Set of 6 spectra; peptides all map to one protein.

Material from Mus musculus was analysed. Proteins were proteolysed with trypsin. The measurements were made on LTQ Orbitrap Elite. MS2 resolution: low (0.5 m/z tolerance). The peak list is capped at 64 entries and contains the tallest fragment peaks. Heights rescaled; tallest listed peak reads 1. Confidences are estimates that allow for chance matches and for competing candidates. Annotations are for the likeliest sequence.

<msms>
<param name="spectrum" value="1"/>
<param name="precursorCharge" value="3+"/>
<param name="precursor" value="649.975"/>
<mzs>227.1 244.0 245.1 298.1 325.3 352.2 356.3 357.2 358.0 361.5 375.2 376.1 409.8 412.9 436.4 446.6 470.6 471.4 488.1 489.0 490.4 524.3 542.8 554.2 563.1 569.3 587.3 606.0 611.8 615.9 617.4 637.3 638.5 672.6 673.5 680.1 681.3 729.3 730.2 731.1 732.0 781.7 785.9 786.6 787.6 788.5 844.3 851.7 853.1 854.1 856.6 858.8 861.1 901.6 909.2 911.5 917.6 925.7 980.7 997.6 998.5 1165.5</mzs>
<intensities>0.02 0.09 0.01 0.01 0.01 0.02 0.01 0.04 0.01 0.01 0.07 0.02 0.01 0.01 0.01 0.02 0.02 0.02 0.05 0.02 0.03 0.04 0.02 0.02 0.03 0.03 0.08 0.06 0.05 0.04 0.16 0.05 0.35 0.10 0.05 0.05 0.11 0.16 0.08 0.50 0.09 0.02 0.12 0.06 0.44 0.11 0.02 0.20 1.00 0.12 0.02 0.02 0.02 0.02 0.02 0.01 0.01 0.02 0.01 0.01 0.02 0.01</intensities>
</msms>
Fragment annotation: 524.3 y10(2+), 617.4 y11(2+) +W, 681.3 y12(2+) +Q, 731.1 y13(2+) +V, 787.6 y14(2+) +L, 853.1 y15(2+) +M, 611.8 y16(3+) +Q, 244.0 b2 +DQ, 375.2 b3 +M, 488.1 b4 +L, 587.3 b5 +V, 901.6 b7 +QW, 357.2 b3-18, 672.6 y12-18(2+) or y12-17(2+), 358.0 b3-18+i, 376.1 b3+i
Putative IDs: {"DQMLVQWHEPVNDGGSK(+8.01)": "almost certain, 99%"}

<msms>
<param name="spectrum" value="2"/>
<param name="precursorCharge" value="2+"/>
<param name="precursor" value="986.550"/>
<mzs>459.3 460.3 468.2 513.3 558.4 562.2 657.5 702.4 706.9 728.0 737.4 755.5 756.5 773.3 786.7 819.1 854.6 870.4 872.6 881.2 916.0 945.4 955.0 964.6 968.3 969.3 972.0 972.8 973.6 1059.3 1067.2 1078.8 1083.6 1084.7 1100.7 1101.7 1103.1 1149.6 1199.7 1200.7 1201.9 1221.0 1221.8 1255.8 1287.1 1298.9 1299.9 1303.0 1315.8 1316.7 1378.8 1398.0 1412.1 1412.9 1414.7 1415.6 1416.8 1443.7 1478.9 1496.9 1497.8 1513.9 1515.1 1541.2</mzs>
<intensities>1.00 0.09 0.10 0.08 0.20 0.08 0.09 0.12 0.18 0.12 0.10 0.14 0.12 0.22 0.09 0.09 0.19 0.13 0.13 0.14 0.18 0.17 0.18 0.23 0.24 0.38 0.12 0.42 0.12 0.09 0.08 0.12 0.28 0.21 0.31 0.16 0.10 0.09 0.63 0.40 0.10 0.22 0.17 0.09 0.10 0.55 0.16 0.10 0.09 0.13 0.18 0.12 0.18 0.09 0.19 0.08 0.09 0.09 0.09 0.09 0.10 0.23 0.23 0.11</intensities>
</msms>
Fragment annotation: 459.3 y4, 558.4 y5 +V, 657.5 y6 +V, 786.7 y7 +E, 972.8 y9 +GE, 1100.7 y10 +Q, 1199.7 y11 +V, 1298.9 y12 +V, 773.3 b8, 872.6 b9 +V, 1315.8 b13, 1414.7 b14 +V, 1513.9 b15 +V, 755.5 b8-18, 854.6 b9-18, 460.3 y4+i, 973.6 y9+i, 1101.7 y10+i, 1200.7 y11+i, 1299.9 y12+i, 1415.6 b14+i, 1515.1 b15+i
Putative IDs: {"ATSTAELVVQGEEVVPAK(+8.01)K(+8.01)": "almost certain, 99%"}

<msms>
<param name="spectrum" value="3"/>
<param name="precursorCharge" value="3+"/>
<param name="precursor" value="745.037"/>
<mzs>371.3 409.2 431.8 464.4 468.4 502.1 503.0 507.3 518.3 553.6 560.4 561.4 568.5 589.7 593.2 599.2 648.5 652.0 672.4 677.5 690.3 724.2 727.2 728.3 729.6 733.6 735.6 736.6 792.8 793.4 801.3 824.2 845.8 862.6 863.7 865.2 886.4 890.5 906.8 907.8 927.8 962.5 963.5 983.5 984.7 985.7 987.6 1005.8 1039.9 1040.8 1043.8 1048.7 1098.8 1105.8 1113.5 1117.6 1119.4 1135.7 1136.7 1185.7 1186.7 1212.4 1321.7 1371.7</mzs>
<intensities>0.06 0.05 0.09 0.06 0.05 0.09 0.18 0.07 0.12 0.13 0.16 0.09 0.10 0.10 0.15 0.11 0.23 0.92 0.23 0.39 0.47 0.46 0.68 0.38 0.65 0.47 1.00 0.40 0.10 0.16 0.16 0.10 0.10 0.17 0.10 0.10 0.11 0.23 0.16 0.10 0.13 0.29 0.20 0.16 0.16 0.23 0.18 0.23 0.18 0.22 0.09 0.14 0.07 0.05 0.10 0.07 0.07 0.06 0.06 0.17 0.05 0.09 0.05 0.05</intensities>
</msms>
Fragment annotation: 371.3 y3 +TDK(+8.01), 518.3 y4 +F, 962.5 y8, 1098.8 y9 +K(+8.01), 1185.7 y10 +S, 593.2 y10(2+), 1371.7 y11 +W, 793.4 y13(2+) +IT, 906.8 y15(2+) +PE, 1005.8 y17(2+) +PT, 648.5 b6, 862.6 b8 +IT, 431.8 b8(2+), 1048.7 b9 +W, 1135.7 b10 +S, 568.5 b10(2+), 677.5 y11-18(2+), 1117.6 b10-18, 863.7 b8+i, 963.5 y8+i, 1136.7 b10+i, 1186.7 y10+i
Putative IDs: {"GR(+10.01)PTPEITWSK(+8.01)EEGEFTDK(+8.01)": "almost certain, 99%"}

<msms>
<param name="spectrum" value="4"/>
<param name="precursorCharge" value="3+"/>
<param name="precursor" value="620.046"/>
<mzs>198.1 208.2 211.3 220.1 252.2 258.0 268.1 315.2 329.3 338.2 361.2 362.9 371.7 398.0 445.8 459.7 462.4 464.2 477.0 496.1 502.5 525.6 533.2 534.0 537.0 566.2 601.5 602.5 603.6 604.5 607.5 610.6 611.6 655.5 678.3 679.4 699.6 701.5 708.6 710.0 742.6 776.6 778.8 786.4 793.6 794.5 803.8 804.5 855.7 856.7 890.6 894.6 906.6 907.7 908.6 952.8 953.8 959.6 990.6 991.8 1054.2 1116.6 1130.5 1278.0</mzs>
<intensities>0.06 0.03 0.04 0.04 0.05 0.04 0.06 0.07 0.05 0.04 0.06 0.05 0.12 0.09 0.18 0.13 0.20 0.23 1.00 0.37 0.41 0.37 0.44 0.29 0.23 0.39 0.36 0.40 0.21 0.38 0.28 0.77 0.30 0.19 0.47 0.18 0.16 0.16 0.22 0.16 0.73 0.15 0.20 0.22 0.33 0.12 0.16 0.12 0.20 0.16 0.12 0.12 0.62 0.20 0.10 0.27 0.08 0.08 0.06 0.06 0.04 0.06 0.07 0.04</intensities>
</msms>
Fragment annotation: 252.2 y2 +PK(+8.01), 462.4 y4 +PL, 655.5 y6 +GK(+8.01), 742.6 y7 +S, 855.7 y8 +I, 952.8 y9 +P, 477.0 y9(2+), 533.2 y10(2+) +I, 708.6 y13(2+) +K(+8.01)VD, 793.6 b8, 906.6 b9 +I, 502.5 b10(2+) +P, 602.5 b12(2+) +IS, 794.5 b8+i, 907.7 b9+i, 953.8 y9+i
Putative IDs: {"AGSNLK(+8.01)VDIPISGK(+8.01)PLPK(+8.01)": "almost certain, 99%"}

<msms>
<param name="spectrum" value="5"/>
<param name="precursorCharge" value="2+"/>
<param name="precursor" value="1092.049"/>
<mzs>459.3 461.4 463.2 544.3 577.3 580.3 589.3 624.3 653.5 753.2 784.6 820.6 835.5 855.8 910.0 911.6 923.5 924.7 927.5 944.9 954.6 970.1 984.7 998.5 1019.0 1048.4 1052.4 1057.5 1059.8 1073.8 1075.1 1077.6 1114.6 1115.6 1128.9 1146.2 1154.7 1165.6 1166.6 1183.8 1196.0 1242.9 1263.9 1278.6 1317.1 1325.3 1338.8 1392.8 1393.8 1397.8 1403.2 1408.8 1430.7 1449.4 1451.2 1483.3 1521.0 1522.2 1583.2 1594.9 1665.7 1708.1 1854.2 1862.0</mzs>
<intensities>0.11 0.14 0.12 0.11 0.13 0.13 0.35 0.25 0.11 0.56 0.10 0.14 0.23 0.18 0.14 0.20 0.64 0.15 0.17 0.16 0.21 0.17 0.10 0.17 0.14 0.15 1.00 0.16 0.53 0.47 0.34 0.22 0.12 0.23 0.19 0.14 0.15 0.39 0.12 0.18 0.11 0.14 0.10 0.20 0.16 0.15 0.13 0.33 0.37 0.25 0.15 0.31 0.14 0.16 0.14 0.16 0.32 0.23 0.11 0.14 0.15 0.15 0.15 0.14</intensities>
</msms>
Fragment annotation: 461.4 y3 +EFR(+10.01), 624.3 y4 +Y, 753.2 y5 +E, 923.5 y7 +GL, 1052.4 y8 +E, 1165.6 y9 +I, 1278.6 y10 +L, 1392.8 y11 +N, 1521.0 y12 +Q, 1854.2 y15 +FSV, 927.5 y15(2+), 1430.7 b13, 459.3 b4-18, 1114.6 b10-17, 924.7 y7+i, 1166.6 y9+i
Putative IDs: {"ETVFSVQNLIEGLEYEFR(+10.01)": "almost certain, 99%"}

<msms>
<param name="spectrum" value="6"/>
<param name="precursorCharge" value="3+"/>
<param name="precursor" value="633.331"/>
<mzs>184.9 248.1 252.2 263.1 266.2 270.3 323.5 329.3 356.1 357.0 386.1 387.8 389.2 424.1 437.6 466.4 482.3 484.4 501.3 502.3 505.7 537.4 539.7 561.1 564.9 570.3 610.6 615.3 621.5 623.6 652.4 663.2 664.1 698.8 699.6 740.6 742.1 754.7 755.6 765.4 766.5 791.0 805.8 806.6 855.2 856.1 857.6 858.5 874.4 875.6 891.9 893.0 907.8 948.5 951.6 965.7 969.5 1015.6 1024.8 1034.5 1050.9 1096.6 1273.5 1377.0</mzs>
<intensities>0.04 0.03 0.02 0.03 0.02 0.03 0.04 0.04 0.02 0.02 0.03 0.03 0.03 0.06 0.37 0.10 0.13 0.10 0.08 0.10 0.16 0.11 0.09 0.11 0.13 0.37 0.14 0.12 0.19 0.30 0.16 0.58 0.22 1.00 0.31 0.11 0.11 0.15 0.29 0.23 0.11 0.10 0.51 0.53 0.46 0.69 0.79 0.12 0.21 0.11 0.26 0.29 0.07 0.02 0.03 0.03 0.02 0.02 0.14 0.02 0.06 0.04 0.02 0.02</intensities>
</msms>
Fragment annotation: 329.3 y3 +GSR(+10.01), 386.1 y4 +G, 501.3 y5 +D, 874.4 y8 +PLY, 437.6 y8(2+), 505.7 y9(2+) +K(+8.01), 570.3 y10(2+) +E, 663.2 y11(2+) +W, 698.8 y12(2+) +A, 466.4 y12(3+), 755.6 y13(2+) +L, 805.8 y14(2+) +T, 855.2 y15(2+) +V, 389.2 b4, 502.3 b5 +L, 857.6 b16(2+), 270.3 b3-18, 484.4 b5-18 or y5-17, 561.1 b10(2+) or y10-18(2+), 875.6 y8+i
Putative IDs: {"STVTLAWEK(+8.01)PLYDGGSR(+10.01)": "almost certain, 99%"}

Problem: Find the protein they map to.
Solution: Titin (Ttn, A2ASS6).